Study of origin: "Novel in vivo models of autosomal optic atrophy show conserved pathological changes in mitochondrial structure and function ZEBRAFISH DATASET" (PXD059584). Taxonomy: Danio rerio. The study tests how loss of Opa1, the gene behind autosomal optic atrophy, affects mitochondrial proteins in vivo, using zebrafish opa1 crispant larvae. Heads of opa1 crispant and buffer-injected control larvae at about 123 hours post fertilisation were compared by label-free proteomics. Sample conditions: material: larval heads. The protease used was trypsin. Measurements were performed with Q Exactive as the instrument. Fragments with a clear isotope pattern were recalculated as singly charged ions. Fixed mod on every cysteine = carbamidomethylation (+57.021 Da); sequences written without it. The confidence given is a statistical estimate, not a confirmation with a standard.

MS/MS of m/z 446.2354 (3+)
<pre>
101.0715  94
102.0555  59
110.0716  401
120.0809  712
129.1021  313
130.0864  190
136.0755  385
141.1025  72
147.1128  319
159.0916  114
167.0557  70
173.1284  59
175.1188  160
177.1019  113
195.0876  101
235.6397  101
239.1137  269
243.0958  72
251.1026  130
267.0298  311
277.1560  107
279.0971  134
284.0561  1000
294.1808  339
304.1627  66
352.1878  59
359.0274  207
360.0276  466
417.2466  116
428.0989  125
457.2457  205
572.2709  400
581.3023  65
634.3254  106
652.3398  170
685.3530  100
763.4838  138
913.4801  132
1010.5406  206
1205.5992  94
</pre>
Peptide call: LTHTQALDYFK, 0.99
Modifications: none
Elemental formula: C62H93N15O18
Precursor mass error: +1.5 ppm
Taxon: Danio rerio
Precursor neutral mass: 1335.684 Da
Order taken from the database: L1-Q5
Fragment ions:
- 101.07: immonium Q
- 110.07: immonium H
- 120.08: immonium F
- 129.10: y_1-H2O
- 130.09: y_1-NH3
- 136.08: immonium Y
- 147.11: y_1
- 239.11: int(TH)
- 251.10: int(DY-CO)
- 277.16: y_2-NH3
- 279.10: int(DY)
- 294.18: y_2
- 457.25: y_3
- 572.27: y_4
- 581.30: b_5
- 634.33: b_6-H2O
- 652.34: b_6
- 685.35: y_5
- 1205.60: y_10-H2O